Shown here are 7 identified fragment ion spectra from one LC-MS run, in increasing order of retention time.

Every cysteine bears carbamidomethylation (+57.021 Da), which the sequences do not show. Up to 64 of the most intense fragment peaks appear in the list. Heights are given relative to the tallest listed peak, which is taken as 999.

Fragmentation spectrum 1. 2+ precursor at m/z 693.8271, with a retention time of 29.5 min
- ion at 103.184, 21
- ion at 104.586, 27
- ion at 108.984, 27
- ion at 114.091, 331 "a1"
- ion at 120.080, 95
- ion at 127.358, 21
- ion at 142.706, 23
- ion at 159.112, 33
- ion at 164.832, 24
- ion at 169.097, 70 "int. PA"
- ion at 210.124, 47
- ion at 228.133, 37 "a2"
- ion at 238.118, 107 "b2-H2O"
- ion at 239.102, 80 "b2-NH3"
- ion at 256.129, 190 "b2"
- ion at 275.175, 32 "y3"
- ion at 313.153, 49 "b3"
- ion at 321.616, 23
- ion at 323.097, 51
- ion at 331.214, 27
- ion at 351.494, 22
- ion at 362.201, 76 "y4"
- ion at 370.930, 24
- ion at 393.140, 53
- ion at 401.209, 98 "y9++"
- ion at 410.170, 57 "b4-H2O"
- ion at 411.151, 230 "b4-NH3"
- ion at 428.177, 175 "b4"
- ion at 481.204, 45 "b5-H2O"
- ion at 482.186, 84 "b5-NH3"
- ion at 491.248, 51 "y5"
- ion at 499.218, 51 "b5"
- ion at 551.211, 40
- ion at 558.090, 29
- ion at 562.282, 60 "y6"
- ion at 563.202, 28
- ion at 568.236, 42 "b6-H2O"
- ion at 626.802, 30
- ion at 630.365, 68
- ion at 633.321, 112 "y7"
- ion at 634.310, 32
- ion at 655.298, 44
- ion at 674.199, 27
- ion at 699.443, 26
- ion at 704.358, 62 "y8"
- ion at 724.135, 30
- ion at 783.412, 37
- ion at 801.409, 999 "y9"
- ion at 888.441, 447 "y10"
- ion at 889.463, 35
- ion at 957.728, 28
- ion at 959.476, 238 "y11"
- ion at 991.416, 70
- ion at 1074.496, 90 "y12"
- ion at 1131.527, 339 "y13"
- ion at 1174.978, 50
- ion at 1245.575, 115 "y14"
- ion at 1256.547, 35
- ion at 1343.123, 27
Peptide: (ac)-VNGDASPAAAESGAK 99%

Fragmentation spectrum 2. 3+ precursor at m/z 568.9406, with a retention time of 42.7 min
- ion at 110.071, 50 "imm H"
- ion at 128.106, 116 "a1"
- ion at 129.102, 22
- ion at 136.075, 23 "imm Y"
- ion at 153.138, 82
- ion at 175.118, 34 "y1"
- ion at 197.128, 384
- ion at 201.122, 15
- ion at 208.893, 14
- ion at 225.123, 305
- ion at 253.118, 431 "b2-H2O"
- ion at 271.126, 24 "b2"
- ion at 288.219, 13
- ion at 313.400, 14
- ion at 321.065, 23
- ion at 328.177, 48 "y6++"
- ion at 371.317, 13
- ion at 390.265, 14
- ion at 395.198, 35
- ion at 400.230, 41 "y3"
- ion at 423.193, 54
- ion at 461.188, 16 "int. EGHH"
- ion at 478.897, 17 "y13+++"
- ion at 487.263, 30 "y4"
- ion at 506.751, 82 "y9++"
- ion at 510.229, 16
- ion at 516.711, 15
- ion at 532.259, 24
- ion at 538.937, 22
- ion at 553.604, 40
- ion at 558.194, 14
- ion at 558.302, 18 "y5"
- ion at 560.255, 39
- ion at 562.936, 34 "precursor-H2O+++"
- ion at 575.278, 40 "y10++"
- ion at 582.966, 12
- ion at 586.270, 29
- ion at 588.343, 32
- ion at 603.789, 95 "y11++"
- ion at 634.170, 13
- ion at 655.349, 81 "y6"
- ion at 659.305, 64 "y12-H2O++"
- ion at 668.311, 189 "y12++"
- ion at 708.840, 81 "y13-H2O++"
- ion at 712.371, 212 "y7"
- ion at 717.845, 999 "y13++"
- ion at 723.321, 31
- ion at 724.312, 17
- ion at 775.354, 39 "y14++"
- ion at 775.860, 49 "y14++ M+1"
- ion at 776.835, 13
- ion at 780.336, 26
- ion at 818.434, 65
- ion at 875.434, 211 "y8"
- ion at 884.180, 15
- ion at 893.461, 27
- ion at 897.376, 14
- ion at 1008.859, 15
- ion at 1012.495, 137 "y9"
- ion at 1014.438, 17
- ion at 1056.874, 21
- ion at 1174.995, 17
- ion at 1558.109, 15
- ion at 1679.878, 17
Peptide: (ac)-IDVEGHHYGPASPQR 99%

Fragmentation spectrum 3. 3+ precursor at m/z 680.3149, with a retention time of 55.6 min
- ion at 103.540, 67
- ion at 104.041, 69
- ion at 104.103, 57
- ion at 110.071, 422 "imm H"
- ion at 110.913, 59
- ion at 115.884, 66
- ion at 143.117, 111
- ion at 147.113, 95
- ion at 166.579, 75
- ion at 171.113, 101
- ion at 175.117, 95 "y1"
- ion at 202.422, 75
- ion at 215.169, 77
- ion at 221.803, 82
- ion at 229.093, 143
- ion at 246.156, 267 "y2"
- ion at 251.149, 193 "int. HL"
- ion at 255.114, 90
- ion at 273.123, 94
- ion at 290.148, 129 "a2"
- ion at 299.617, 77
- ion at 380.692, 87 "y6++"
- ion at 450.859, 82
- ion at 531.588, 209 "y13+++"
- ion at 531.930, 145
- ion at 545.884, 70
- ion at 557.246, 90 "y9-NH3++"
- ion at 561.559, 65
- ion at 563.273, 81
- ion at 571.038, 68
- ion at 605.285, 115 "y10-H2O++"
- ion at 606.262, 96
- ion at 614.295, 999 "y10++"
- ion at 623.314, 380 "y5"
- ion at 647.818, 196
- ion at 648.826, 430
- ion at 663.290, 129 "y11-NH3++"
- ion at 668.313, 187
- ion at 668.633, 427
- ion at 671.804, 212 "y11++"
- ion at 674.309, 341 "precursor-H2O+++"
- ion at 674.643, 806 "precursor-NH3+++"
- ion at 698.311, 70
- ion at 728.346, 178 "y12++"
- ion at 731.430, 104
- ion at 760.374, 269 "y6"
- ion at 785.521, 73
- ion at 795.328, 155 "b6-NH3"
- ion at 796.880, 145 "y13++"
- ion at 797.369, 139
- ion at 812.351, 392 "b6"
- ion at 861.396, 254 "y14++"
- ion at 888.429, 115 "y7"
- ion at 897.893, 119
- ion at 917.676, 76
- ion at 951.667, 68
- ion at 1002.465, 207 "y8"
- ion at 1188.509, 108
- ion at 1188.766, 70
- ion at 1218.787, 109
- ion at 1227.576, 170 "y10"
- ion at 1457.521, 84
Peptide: (ac)-QFEHLDPQNQHTFEAR 99%

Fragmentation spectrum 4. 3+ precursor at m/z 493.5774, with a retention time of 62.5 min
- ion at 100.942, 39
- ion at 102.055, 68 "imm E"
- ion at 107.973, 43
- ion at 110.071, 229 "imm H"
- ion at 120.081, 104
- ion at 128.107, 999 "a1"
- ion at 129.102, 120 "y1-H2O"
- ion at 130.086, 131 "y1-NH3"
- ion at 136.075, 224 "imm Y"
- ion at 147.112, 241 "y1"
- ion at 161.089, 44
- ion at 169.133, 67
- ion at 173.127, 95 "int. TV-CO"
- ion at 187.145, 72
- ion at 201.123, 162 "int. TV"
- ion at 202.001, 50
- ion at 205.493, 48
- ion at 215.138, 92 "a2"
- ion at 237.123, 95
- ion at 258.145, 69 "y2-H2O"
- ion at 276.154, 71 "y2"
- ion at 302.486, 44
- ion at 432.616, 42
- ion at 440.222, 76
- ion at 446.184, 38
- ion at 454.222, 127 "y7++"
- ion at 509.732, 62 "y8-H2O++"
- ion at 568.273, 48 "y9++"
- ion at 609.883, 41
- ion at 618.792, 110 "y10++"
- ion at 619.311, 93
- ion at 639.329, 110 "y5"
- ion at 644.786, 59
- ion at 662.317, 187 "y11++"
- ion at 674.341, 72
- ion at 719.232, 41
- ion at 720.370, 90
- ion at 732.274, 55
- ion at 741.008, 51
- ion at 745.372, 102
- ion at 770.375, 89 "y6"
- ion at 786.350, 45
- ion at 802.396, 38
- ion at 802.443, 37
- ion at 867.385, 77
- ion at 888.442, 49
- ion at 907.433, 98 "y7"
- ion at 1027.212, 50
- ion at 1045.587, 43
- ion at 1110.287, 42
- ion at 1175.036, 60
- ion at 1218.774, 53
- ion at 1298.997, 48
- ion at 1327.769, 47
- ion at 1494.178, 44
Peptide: (ac)-LSTVEHMTVYEK 99%

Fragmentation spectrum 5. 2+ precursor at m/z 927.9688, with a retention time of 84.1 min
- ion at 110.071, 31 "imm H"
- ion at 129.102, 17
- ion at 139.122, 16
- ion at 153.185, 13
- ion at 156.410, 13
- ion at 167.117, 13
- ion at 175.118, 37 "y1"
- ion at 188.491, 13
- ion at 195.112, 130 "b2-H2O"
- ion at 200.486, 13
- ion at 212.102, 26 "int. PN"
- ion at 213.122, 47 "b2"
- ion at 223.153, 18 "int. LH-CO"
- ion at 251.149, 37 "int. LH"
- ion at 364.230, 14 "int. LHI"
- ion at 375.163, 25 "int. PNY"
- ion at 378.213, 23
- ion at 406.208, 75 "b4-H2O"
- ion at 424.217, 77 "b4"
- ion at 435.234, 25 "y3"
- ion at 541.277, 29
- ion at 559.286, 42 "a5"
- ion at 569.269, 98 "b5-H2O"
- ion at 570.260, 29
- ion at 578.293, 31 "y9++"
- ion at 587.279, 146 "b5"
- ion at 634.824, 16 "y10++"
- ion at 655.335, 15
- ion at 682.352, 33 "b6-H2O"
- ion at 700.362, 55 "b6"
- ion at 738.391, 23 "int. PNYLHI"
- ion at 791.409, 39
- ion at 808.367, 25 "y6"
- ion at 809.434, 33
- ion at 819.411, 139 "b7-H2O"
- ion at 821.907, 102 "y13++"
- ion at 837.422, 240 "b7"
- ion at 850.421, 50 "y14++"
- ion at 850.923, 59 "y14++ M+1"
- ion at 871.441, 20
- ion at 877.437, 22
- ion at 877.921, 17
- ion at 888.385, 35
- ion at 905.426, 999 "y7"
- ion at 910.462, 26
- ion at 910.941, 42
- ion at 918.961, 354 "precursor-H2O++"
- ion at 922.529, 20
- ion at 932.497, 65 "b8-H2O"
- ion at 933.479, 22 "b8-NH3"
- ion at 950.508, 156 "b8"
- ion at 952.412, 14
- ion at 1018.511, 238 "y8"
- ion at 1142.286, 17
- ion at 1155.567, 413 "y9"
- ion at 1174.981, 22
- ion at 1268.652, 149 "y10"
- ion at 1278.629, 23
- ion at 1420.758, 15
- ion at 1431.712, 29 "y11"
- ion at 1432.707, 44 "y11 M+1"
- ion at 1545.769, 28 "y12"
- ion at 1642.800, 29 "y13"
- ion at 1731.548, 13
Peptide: (ac)-LGPNYLHIPVNCPYR 99%

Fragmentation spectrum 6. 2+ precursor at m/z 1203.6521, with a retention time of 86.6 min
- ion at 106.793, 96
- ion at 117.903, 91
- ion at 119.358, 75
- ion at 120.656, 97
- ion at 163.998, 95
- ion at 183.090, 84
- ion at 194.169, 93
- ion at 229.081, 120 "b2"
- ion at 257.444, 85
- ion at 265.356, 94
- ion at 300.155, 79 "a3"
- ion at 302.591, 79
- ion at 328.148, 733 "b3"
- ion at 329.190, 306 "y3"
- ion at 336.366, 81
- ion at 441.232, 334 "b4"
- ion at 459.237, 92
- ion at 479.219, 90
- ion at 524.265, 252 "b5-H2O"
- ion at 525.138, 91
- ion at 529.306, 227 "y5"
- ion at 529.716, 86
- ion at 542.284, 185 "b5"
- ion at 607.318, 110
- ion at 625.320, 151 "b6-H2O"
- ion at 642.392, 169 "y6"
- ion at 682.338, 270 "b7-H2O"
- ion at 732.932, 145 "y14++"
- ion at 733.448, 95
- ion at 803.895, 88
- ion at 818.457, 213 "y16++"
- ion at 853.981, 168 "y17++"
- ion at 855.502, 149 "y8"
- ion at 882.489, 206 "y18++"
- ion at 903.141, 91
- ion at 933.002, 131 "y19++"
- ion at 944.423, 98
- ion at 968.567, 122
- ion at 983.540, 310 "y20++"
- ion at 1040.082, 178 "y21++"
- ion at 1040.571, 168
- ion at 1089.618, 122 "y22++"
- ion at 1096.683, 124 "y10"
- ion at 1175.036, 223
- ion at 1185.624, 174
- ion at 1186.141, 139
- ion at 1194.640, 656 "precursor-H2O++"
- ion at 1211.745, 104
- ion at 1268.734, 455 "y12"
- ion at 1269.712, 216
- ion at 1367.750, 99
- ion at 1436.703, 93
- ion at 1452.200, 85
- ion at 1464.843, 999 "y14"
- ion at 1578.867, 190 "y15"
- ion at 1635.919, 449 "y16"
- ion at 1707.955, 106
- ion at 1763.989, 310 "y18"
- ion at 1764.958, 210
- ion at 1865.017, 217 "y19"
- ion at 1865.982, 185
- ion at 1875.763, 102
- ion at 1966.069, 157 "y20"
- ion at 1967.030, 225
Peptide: (ac)-ADVLTTGAGNPVGDKLNVITVGPR 99%

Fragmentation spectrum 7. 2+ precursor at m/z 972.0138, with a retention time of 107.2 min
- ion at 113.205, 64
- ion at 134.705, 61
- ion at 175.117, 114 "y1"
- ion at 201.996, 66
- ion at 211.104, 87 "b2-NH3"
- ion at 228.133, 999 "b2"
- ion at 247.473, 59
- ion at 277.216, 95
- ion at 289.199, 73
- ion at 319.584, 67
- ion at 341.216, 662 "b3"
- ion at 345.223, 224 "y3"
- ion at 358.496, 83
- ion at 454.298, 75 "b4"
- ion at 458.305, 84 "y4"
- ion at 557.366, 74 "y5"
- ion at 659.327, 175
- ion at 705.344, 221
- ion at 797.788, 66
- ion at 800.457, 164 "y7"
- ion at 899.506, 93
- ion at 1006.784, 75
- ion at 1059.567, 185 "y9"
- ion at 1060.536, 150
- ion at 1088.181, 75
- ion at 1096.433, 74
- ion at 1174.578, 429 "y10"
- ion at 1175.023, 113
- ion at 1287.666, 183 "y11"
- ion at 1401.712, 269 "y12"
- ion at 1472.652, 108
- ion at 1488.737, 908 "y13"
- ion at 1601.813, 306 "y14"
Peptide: LNIISNLDCVNEVIGIR via the M+1 peak 90%

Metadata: Sampled organism(s): Homo sapiens. The sample was digested using trypsin. Which fragmentation method? HCD.